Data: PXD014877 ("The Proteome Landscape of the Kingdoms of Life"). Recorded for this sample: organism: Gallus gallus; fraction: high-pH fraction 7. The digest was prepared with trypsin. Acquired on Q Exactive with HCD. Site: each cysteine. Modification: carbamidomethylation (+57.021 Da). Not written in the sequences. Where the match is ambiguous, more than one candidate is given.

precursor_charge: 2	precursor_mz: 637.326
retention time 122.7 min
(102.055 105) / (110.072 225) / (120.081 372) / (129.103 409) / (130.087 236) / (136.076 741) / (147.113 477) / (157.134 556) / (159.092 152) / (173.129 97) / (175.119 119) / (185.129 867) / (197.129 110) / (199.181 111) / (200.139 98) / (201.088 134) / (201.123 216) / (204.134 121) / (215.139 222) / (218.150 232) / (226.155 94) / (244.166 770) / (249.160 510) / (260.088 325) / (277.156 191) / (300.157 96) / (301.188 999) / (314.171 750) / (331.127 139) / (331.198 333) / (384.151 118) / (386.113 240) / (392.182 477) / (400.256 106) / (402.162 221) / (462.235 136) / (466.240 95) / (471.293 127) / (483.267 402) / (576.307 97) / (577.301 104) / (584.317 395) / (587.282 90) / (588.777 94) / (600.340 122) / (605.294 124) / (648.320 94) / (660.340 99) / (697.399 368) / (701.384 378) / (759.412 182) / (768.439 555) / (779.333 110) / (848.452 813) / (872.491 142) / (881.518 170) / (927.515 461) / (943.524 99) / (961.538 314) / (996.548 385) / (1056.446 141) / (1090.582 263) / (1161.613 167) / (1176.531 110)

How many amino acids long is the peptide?
It contains 13 residues.

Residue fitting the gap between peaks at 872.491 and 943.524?
A gap of 71.033 fits alanine (A), residue mass 71.037.

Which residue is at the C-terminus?
K = lysine.

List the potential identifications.
SGDAAIVEMVPGK [90%]

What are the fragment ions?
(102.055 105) imm E / (110.072 225) ? / (120.081 372) ? / (129.103 409) y1-H2O / (130.087 236) y1-NH3 / (136.076 741) ? / (147.113 477) y1 / (157.134 556) ? / (159.092 152) ? / (173.129 97) ? / (175.119 119) ? / (185.129 867) ? / (197.129 110) ? / (199.181 111) ? / (200.139 98) ? / (201.088 134) ? / (201.123 216) ? / (204.134 121) y2 / (215.139 222) ? / (218.150 232) ? / (226.155 94) ? / (244.166 770) ? / (249.160 510) ? / (260.088 325) b3 / (277.156 191) ? / (300.157 96) ? / (301.188 999) y3 / (314.171 750) ? / (331.127 139) b4 / (331.198 333) ? / (384.151 118) b5-H2O / (386.113 240) ? / (392.182 477) ? / (400.256 106) y4 / (402.162 221) b5 / (462.235 136) ? / (466.240 95) ? / (471.293 127) ? / (483.267 402) ? / (576.307 97) ? / (577.301 104) ? / (584.317 395) ? / (587.282 90) ? / (588.777 94) ? / (600.340 122) ? / (605.294 124) ? / (648.320 94) ? / (660.340 99) y6 / (697.399 368) ? / (701.384 378) ? / (759.412 182) y7 / (768.439 555) ? / (779.333 110) ? / (848.452 813) ? / (872.491 142) y8 / (881.518 170) ? / (927.515 461) ? / (943.524 99) y9 / (961.538 314) ? / (996.548 385) y10-H2O / (1056.446 141) ? / (1090.582 263) ? / (1161.613 167) ? / (1176.531 110) ?

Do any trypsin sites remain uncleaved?
No missed sites.

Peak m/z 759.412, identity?
m/z 759.412 is y7: the last 7 residues (VEMVPGK), charge 1+.

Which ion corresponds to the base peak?
m/z 301.188 is y3: the last 3 residues (PGK), charge 1+.

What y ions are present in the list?
y1, y2, y3, y4, y6, y7, y8 and y9.